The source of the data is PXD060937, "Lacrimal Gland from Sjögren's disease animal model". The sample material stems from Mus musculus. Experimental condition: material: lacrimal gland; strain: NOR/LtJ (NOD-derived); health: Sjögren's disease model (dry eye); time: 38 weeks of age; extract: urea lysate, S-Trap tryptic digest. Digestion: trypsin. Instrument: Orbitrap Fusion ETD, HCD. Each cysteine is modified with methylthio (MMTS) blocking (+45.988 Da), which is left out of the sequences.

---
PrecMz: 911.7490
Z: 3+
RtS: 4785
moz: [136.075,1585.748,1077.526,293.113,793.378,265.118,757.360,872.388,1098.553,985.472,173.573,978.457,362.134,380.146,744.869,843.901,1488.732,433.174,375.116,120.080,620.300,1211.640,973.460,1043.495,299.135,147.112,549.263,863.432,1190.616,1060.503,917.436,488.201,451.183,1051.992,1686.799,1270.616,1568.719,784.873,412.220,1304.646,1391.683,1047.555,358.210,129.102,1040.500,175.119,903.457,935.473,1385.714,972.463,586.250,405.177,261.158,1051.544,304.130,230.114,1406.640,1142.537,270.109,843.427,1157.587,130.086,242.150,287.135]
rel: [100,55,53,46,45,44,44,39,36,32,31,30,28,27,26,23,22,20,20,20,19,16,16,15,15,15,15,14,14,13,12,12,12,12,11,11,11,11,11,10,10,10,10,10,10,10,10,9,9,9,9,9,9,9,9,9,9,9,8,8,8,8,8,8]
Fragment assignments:
* 120.080 = imm. F
* 129.102 = y1-H2O
* 130.086 = y1-NH3
* 136.075 = imm. Y
* 147.112 = y1
* 230.114 = int TQ
* 242.150 = int QL
* 265.118 = a2
* 287.135 = int GTQ
* 293.113 = b2
* 362.134 = b3-H2O
* 375.116 = int PCQ
* 380.146 = b3
* 433.174 = b4-H2O
* 451.183 = b4
* 488.201 = int PCQL
* 549.263 = y5
* 620.300 = y6
* 757.360 = y7
* 793.378 = y14^2+
* 843.901 = y15^2+
* 872.388 = y8
* 917.436 = y16^2+
* 972.463 = y17-H2O^2+
* 985.472 = y9
* 1051.992 = y19-NH3^2+
* 1060.503 = y19^2+
* 1098.553 = y10
* 1211.640 = y11
* 1568.719 = y14-NH3
* 1585.748 = y14
* 1686.799 = y15
Best match: YESAYGTQFTPCQLLLDHANNSSK
Match probability: 0.99
Alternative assignments: nothing close
Formula: C118H177N31O40S2
Mass error: +1.5 ppm
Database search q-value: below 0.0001
Precursor neutral mass: 2732.225 Da
Order not fixed by the main ion series: Y1-E2, G6-Q8, P11-Q13, N20-S23